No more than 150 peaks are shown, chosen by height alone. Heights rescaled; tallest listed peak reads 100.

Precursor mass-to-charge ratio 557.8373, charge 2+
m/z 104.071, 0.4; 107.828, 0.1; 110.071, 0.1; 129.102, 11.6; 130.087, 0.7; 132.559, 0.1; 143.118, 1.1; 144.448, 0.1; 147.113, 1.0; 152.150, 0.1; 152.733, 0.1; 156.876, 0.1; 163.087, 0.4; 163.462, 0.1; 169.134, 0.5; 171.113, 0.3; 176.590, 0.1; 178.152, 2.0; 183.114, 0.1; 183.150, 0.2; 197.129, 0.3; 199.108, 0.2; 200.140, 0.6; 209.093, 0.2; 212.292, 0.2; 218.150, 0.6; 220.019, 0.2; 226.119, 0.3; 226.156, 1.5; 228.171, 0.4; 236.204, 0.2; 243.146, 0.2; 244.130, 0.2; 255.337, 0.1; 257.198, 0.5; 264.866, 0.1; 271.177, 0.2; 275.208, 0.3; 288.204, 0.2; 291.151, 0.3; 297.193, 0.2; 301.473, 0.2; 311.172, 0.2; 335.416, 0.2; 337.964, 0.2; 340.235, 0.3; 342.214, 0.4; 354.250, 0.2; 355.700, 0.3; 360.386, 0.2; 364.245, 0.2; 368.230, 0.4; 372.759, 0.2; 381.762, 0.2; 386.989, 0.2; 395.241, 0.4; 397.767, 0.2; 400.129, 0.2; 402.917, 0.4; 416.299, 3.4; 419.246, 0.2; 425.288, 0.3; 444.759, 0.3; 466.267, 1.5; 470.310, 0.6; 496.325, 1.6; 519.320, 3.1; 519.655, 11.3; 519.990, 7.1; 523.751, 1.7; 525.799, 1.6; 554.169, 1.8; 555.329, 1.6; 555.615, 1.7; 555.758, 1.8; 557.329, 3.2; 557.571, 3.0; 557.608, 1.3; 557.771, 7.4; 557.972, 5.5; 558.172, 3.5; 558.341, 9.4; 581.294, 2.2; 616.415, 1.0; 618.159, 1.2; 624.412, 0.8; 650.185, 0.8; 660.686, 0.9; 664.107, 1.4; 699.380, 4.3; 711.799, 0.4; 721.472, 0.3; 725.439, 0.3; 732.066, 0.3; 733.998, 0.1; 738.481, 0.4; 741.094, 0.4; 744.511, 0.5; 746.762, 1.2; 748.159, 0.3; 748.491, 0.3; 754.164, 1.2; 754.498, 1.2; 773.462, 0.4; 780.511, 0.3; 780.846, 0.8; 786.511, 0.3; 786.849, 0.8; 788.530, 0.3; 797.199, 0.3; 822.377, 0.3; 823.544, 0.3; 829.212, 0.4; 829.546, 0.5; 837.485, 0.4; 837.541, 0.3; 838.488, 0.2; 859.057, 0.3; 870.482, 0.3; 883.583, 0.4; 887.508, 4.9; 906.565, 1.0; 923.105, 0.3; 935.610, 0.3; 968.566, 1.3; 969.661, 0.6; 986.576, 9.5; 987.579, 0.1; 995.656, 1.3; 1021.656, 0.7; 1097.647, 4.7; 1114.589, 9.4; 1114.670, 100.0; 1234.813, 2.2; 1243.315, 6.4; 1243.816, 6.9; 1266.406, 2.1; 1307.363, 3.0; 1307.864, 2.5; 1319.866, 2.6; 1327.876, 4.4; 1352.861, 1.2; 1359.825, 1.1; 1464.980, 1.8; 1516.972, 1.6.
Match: KVNKNDIRK, probable, 90%
PTMs: none; Molecular formula: C47H87N17O14; Calculated mass: 1113.6618 Da; Precursor mass error: -1.6 ppm; Bonds covered: 6 of 8; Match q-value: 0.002; Protein match: MAP kinase-activating death domain protein (MADD, Q8WXG6); Neutral mass: 1113.660 Da
Ion assignments: 147.113 = y1, 416.299 = y3, 773.462 = y6, 887.508 = y7, 986.576 = y8, 228.171 = b2, 342.214 = b3, 470.310 = b4, 699.380 = b6, 968.566 = b8, 129.102 = y1-18, 130.087 = y1-17, 870.482 = y7-17, 1114.670 = precursor, 987.579 = y8+i

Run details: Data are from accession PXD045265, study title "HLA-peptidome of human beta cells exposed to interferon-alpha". The sample analysed here came from Homo sapiens. Experimental condition: strain: ECN90 beta-cell line; material: pancreatic beta cells; treatment: interferon-alpha; fraction: even HPLC fractions pool. Protease treatment was omitted before the peptides were measured. MS/MS acquired on Q Exactive HF.